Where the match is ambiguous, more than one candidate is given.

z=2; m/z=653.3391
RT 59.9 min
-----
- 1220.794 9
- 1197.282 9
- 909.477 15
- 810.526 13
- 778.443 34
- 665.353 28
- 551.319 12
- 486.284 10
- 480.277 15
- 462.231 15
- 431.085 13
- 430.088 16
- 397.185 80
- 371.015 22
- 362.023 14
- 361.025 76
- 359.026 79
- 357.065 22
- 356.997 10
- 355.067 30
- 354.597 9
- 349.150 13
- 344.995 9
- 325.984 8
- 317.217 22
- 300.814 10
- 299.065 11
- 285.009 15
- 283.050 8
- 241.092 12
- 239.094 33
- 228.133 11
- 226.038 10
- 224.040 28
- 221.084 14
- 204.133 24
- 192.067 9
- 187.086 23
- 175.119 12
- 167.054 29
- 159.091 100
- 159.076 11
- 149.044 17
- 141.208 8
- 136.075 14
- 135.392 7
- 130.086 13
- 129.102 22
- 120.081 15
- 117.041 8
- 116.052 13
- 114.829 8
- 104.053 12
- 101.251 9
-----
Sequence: [Gln->pyro-Glu]-QVWMLNAYLGK
Confidence in the match: very strong, 99%
Could also be: nothing close
Monoisotopic mass: 1304.6587 Da | Bonds covered: 7 of 10 | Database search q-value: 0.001 | Measured neutral mass: 1304.664 Da
Assignments:
159.091: imm W
397.185: b3
778.443: y7
665.353: y6
204.133: y2
129.102: y1-H2O
317.217: y3
909.477: y8
462.231: int LNAY
480.277: y4
136.075: imm Y
349.150: int NAY
130.086: y1-NH3
551.319: y5
104.053: imm M

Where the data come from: The digestion used trypsin. For these measurements the instrument was Q Exactive HF.